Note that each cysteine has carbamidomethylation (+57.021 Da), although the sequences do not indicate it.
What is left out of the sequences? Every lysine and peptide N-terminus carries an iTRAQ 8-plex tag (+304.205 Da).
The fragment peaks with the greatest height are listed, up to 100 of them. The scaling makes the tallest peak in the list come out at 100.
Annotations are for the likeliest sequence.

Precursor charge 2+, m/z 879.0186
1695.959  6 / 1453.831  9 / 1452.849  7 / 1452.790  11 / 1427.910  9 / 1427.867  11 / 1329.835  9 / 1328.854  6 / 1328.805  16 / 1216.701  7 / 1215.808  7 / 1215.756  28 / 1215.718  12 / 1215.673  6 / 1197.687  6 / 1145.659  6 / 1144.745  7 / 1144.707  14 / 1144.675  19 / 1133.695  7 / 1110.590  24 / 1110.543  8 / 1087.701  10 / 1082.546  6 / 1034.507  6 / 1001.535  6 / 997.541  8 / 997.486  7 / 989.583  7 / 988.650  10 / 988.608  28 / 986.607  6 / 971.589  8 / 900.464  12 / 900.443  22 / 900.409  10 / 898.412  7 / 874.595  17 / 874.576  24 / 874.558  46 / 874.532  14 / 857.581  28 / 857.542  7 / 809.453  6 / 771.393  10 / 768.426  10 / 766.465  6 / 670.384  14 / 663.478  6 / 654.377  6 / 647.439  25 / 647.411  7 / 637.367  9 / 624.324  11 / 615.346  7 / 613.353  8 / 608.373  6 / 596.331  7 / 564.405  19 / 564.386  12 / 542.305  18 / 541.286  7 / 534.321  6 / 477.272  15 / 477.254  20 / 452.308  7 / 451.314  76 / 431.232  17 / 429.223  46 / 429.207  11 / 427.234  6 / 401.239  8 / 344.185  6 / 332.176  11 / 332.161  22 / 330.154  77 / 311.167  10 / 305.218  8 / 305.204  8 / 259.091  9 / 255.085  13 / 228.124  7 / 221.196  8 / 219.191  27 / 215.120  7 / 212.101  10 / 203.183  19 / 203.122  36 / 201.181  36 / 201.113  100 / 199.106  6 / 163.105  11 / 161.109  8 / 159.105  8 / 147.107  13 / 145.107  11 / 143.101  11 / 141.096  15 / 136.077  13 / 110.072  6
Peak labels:
| m/z | ion |
|---|---|
| 451.31 | y1 |
| 477.25 | b2 |
| 596.33 | a3 |
| 624.32 | b3 |
| 647.44 | y3 |
| 771.39 | b4 |
| 857.58 | y5 |
| 900.44 | b5 |
| 986.61 | y6 |
| 997.49 | b6 |
| 1110.59 | b7 |
| 1133.70 | y7 |
Peptide candidates:
- GDFFEPLPVK (confidence 90%)
Mods: only the fixed ones; Elemental formula: C70[13C]14H129N17[15N]2O21; Calculated mass: 1756.0021 Da; Precursor error: +11.7 ppm; Intensity explained: 17%; Bonds covered: 7 of 9; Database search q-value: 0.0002; Residues whose order the peaks leave open: G1-D2, P8-V9

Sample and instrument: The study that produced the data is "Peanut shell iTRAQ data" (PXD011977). The sample comes from Arachis hypogaea. Recorded for this sample: run type: fraction series; material: shell; extract: high-pH reversed-phase peptide fraction; itraq channels: mixed treatment conditions. The proteins were cleaved with trypsin. Data acquired on TripleTOF 5600.